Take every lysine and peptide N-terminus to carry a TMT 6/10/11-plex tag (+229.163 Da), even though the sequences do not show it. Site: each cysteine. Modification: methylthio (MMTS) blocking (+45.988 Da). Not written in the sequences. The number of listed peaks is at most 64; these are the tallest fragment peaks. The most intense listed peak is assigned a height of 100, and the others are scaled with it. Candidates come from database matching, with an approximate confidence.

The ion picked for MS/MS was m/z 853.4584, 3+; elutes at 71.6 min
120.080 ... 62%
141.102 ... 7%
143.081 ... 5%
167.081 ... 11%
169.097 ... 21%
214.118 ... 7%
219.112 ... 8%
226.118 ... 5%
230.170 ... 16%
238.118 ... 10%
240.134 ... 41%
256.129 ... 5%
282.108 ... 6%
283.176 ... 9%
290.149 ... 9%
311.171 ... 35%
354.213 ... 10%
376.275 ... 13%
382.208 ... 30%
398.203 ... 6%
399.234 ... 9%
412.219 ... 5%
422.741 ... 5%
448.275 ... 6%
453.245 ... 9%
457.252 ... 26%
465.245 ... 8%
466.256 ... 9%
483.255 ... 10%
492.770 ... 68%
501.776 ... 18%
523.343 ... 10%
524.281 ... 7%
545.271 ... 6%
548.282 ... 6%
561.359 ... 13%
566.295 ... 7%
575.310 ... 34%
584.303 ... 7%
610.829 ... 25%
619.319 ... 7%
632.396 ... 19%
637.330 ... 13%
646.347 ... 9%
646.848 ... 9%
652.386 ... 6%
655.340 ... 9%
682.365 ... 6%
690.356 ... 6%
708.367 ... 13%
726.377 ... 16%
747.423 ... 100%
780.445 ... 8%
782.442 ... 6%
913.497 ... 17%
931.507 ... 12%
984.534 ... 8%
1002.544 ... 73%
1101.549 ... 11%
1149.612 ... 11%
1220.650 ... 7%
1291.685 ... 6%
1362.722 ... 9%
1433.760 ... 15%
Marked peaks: 747.42: b5 | 1002.54: b8 | 120.08: imm F | 240.13: int. AAP | 311.17: int. AAAP | 382.21: int. PAAAA | 632.40: b4 | 913.50: b7-H2O | 230.17: cleaved tag | 726.38: y9-H2O | 1433.76: b13 | 561.36: b3 | 931.51: b7 | 1149.61: b9 | 483.26: int. PAAAAT | 238.12: int. PSA-H2O | 1362.72: b12 | 290.15: int. AFA | 984.53: b8-H2O | 1220.65: b10 | 214.12: y3-H2O | 545.27: int. PSAFAA | 448.28: b2 | 1291.69: b11 | 256.13: int. PSA | 143.08: y2-H2O
Shortlist:
1. AFLADPSAFAAAAPAAAATTAAPAAAA	0.90
Precursor error: +6.0 ppm | Matched intensity: 55% | Bonds covered: 11 of 26 | Taxon: Mus musculus

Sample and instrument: Biological source: Mus musculus. Experimental condition: strain: C57BL/6J; material: quadriceps muscle; extract: TiO2 phosphopeptide enrichment (acetyl-lysine flow-through); sex: female; mixed groups: young, aged, aged + Corylin, pooled reference. The digesting enzyme was trypsin. Spectra from Orbitrap Fusion Lumos.